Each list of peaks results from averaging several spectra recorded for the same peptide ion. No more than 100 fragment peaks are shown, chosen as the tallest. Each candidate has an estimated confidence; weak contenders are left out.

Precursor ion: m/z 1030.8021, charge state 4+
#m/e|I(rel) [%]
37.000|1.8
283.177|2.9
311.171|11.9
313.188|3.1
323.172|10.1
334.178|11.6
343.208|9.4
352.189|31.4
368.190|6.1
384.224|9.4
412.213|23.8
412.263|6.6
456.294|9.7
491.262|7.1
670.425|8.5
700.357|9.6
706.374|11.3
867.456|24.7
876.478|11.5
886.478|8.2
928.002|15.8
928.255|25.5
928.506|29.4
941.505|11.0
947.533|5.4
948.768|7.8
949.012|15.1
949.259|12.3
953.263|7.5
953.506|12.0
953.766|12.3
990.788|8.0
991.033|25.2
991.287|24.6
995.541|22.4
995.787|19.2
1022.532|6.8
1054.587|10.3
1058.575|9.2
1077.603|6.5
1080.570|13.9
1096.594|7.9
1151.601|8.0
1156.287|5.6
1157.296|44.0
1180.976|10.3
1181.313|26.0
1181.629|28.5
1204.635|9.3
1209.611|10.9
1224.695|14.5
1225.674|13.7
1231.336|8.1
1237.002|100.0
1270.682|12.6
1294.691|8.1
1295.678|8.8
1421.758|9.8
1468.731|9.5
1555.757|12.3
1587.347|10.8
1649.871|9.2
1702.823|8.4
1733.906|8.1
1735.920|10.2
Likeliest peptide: AAPATPAAPAQPGLLSRFFGALKALFSGGEETKPTEQPAPK, 90%
Calculated monoisotopic mass: 4119.1793 Da
Explained intensity: 47%
Bonds covered: 15 of 40
Peak identities: 412.263: y4, 867.456: y8, 995.541: y9, 1096.594: y10, 1225.674: y11, 706.374: y13 2+, 1468.731: y14, 1555.757: y15, 1702.823: y16, 1587.347: y30 2+, 1058.575: y30 3+, 1157.296: y33 3+, 1180.976: y34 3+, 1204.635: y35 3+, 1270.682: y37 3+, 311.171: b4, 412.213: b5, 1237.002: b37 3+, 491.262: b6-H2O, 283.177: a4, 384.224: a5, 368.190: internal APAQ, 1181.313: y34 3+ iso1, 1181.629: y34 3+ iso2

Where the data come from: The sample under study is from Escherichia coli. These are HCD spectra.